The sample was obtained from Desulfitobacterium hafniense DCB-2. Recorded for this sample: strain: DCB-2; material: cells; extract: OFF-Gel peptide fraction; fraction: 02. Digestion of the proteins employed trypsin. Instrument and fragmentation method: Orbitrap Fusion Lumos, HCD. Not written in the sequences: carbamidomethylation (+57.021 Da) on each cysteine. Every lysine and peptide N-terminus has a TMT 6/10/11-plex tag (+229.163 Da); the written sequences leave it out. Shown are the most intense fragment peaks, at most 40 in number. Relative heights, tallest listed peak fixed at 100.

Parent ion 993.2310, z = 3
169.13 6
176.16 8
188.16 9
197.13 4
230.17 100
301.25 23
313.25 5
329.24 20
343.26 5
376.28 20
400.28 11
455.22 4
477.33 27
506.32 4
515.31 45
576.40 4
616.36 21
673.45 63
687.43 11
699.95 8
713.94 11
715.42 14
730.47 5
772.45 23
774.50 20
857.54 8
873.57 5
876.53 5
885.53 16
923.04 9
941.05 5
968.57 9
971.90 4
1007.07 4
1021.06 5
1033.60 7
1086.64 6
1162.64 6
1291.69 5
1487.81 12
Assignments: 230.17 [cleaved tag], 673.45 [y4+], 515.31 [b3+], 477.33 [y2+], 301.25 [a1+], 772.45 [b6+], 616.36 [b4+], 774.50 [y5+], 329.24 [b1+], 376.28 [y1+], 885.53 [b7+], 715.42 [b5+], 1487.81 [y11+], 687.43 [a5+], 400.28 [b2+], 923.04 [y12++], 968.57 [b8-CH4SO+], 857.54 [a7+], 1033.60 [y7+], 169.13 [internal PV-CO], 1162.64 [y8+], 1291.69 [y9+], 873.57 [y6+], 455.22 [internal PVEE], 197.13 [internal PV], 576.40 [y3+], 971.90 [prec-CH4SO+++]
Putative IDs:
1. VADTVGLM(ox)TKPVEECVTPVTK	99%
Formula: C122[13C]12H228N27[15N]3O40S2
Backbone bonds with an ion: 18 of 20
Protein: 3-chloro-4-hydroxyphenylacetate reductive dehalogenase (cprA, P81594)
Precursor neutral mass: 2976.671 Da
Peptide ends: one end was not made by the enzyme
Stretches of unproven order: M8-T9, P11-V12